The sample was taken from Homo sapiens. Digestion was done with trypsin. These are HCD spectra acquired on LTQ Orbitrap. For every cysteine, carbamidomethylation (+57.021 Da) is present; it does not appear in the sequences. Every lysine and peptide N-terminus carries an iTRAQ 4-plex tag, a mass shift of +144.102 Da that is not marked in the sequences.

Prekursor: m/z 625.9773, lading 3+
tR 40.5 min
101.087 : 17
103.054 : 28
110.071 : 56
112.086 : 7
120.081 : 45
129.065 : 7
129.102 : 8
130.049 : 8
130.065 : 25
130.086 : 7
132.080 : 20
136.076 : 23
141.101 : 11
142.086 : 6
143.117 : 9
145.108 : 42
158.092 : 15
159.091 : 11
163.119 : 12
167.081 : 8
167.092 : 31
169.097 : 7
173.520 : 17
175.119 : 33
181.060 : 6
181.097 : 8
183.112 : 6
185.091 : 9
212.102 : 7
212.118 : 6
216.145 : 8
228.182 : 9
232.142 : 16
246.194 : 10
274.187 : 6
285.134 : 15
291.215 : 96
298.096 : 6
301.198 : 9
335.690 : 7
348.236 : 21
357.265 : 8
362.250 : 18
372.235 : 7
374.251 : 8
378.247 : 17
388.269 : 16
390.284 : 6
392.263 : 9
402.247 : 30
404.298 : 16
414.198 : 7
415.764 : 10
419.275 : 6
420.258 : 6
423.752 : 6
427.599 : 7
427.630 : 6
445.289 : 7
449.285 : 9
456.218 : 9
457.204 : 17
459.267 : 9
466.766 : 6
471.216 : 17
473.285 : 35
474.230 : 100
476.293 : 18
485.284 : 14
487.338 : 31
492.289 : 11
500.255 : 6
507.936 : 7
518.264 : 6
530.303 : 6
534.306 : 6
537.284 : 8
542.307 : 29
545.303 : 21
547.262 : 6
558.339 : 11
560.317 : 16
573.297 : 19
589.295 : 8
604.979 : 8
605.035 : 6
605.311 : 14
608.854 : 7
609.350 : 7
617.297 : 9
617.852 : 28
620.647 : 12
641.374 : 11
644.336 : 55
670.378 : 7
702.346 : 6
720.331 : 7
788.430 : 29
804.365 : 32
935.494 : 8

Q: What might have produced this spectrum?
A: SIGASVEFHCAVPSDR
P(correct): 99%
Other possibilities: nothing close

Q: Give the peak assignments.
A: y1 = 175.12, y4 = 474.23, y5 = 573.30, y6 = 644.34, y7 = 804.37, y8++ = 471.22, b1 = 232.14, b3 = 402.25, b4 = 473.29, b5 = 560.32, b7 = 788.43, b8 = 935.49, y1-NH3 = 158.09, y4-H2O = 456.22, y4-NH3 = 457.20, b5-H2O = 542.31, b6-H2O = 641.37, a3 = 374.25, a4 = 445.29, Imm-H = 110.07, Imm-R-NH3 = 112.09, Imm-F = 120.08, cleaved tag = 145.11

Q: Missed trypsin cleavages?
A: Missed sites: 0.